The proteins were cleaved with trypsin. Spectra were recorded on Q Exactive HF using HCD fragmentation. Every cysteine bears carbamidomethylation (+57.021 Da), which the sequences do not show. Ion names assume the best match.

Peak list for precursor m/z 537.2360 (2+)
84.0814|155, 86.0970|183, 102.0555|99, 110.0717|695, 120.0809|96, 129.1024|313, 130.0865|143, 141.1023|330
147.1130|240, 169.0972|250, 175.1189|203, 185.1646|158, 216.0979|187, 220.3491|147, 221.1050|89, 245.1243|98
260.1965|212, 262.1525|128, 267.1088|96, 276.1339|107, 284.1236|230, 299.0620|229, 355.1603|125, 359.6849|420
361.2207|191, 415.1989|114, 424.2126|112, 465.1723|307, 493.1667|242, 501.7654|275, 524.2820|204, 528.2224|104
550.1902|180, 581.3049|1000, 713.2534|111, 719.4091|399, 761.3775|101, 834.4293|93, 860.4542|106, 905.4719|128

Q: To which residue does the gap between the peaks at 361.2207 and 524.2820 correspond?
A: Spacing 163.0613 -> tyrosine (Y), residue mass 163.0633.

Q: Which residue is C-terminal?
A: That is arginine (R).

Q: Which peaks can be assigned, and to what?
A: 102.0555 (imm(E)), 110.0717 (imm(H)), 175.1189 (y1), 245.1243 (y2-NH3), 262.1525 (y2), 267.1088 (int(EH)), 359.6849 (y6++), 361.2207 (y3), 415.1989 (y7-H2O++), 424.2126 (y7++), 465.1723 (a4), 493.1667 (b4), 524.2820 (y4), 550.1902 (b5), 581.3049 (y5), 713.2534 (b6)

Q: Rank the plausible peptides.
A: {"[Gln->pyro-Glu]-QDEHGYVSR": 0.99}

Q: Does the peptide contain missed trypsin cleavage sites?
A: No missed sites.

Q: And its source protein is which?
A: Protein lethal(2)essential for life (l(2)efl, P82147), residues 112 to 120.

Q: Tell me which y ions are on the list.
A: y1, y2, y3, y4, y5, y6 and y7.

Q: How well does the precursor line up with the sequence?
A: We calculate m/z 537.2360, so the error is +0.1 ppm.